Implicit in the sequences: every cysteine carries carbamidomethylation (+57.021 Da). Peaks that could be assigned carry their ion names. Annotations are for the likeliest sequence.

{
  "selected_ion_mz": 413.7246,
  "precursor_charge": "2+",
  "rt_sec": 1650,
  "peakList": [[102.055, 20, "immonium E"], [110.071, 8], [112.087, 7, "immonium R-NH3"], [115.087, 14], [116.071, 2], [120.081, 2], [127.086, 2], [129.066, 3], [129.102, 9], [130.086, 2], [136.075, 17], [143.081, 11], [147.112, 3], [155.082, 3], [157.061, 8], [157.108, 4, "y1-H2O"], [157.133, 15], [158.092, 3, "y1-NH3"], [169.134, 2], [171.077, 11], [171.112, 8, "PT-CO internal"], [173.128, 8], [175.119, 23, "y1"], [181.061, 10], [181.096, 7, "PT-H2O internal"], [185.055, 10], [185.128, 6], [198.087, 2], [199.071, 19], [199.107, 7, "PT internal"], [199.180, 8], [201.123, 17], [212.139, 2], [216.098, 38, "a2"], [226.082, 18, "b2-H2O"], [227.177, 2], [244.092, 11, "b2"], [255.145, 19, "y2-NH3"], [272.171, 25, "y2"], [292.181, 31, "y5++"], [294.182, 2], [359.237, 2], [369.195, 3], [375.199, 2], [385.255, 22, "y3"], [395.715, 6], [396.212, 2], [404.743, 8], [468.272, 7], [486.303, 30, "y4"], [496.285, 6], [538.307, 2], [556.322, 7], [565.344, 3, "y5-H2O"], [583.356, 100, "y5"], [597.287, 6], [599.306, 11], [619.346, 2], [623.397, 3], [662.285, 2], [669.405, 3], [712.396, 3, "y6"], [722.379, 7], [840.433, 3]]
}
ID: NEPTLPR
Conf.: 0.99
Modifications: none
Calculated mass: 825.4345 Da
Error: +0.2 ppm
Share of listed intensity explained: 58%
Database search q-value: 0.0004
Species: Homo sapiens
Precursor neutral mass: 825.435 Da
Order not shown by the fragments: none

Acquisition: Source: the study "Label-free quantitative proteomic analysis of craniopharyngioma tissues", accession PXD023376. Taxon: Homo sapiens. Digestion: trypsin. The spectra come from Q Exactive Plus, and fragmentation was by HCD.